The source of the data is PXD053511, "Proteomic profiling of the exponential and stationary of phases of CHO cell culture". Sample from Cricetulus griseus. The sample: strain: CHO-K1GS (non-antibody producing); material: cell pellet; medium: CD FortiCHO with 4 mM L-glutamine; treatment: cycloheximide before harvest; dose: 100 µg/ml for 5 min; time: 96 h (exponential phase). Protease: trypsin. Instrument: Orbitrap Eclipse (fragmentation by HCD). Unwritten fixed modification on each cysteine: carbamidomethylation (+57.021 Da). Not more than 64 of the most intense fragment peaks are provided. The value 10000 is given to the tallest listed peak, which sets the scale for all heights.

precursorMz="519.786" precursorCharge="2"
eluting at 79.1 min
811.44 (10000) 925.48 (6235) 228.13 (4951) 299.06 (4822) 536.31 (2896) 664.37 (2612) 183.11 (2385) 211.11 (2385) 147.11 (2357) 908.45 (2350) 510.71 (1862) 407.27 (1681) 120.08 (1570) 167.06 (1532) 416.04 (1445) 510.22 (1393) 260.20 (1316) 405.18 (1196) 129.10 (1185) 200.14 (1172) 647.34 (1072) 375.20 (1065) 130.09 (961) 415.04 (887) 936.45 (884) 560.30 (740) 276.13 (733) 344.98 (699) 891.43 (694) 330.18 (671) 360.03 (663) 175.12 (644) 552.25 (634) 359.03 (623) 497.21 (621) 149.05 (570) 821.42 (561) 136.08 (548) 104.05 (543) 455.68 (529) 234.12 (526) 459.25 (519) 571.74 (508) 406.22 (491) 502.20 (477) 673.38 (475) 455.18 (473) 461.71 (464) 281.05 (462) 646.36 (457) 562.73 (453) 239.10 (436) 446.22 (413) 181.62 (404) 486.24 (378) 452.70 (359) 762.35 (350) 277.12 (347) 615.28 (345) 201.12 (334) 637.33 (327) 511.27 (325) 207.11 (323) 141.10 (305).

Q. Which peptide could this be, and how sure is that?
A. LNFQEFLK, confident

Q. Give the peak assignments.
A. 147.11: y1, 260.20: y2, 407.27: y3, 536.31: y4, 664.37: y5, 811.44: y6, 406.22: y6++, 925.48: y7, 228.13: b2, 375.20: b3, 129.10: y1-H2O, 130.09: y1-NH3, 646.36: y5-H2O, 647.34: y5-NH3, 908.45: y7-NH3, 211.11: b2-NH3, 486.24: b4-NH3, 615.28: b5-NH3, 762.35: b6-NH3, 200.14: a2, 511.27: prec-NH3++, 276.13: int. FQ, 277.12: int. EF, 405.18: int. FQE, 552.25: int. FQEF, 120.08: imm(F)

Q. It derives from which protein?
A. Follistatin-related protein 1 (I79_007438, G3HAI3), residues 254 to 261 (shared; other genes: 2).